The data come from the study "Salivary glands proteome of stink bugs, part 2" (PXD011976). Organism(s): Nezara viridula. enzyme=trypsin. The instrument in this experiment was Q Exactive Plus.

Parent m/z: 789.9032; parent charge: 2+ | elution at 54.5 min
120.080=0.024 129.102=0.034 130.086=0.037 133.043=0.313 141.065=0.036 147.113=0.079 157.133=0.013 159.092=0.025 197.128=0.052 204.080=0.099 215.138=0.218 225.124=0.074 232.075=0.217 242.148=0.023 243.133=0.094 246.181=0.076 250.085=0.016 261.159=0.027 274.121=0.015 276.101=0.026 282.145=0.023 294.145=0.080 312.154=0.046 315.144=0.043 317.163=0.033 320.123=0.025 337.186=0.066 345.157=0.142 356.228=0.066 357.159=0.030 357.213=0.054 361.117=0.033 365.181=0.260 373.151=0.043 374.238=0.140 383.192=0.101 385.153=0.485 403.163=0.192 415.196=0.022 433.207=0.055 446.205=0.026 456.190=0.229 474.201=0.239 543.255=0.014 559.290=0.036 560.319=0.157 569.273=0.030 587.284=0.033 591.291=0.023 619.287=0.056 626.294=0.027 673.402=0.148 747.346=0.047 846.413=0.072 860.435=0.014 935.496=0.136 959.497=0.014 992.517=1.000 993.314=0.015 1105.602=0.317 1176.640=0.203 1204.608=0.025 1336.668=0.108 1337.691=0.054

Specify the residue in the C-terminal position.
Lysine [K].

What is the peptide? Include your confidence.
ELC(cam)AIGFDLWQVK - 0.99

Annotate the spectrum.
120.080: imm(F)
129.102: y1-18
130.086: y1-17
133.043: imm(C(cam))
147.113: y1
159.092: imm(W)
204.080: C(cam)A-28 internal
215.138: a2
225.124: b2-18
232.075: C(cam)A internal
242.148: AIG internal
243.133: b2
246.181: y2
274.121: LC(cam) internal
315.144: WQ internal
320.123: GFD internal
345.157: LC(cam)A internal
356.228: y3-18
357.213: y3-17
374.238: y3
385.153: b3-18
403.163: b3
415.196: DLW internal
433.207: IGFD internal
446.205: a4
456.190: b4-18
474.201: b4
543.255: DLWQ internal
559.290: a5
560.319: y4
569.273: b5-18
587.284: b5
626.294: b6-18
673.402: y5
935.496: y7
992.517: y8
1105.602: y9
1176.640: y10
1336.668: y11